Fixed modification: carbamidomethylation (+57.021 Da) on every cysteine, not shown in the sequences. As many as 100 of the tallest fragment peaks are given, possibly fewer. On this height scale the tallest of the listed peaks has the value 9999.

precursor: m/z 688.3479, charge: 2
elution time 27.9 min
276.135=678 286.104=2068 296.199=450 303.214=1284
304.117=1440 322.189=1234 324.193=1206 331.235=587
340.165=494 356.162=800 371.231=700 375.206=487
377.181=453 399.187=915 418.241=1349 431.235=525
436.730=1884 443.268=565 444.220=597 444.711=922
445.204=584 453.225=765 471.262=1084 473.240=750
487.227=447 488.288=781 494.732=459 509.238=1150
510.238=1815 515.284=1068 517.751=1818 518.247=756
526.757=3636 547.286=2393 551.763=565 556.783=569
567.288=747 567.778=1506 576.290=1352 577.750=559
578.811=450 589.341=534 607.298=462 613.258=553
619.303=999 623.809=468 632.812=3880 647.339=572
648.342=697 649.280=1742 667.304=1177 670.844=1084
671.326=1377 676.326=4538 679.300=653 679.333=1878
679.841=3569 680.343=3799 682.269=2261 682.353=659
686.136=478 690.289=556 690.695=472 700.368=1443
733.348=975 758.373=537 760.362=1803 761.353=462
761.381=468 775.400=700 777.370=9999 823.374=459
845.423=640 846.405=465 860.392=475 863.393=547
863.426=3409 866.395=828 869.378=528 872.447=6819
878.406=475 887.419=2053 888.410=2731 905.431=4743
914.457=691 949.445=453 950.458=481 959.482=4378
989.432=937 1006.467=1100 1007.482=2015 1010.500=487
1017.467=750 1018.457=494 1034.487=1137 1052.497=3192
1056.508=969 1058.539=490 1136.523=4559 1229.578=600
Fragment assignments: 303.214 y2, 418.241 y3, 547.286 y4, 676.326 y5, 777.370 y6, 905.431 y7, 453.225 y7++, 1052.497 y8, 526.757 y8++, 576.290 y9++, 324.193 b3, 471.262 b4, 700.368 b6, 1229.578 b10, 760.362 y6-NH3, 887.419 y7-H2O, 888.410 y7-NH3, 444.220 y7-H2O++, 444.711 y7-NH3++, 1034.487 y8-H2O, 517.751 y8-H2O++, 518.247 y8-NH3++, 567.288 y9-H2O++, 567.778 y9-NH3++, 682.353 b6-H2O, 296.199 a3, 443.268 a4, 679.333 parent-H2O++, 679.841 parent-NH3++, 276.135 int FQ, 375.206 int VFQ, 377.181 int FQT, 488.288 int LVFQ, 680.343 parent-NH3++ M+1
ID: (pyro)-ELVFQTEEDRK, 70%

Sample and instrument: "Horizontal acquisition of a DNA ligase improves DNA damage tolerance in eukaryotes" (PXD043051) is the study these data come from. In terms of species, the sample is from Adineta vaga. Proteolysis: trypsin. The data come from timsTOF Pro.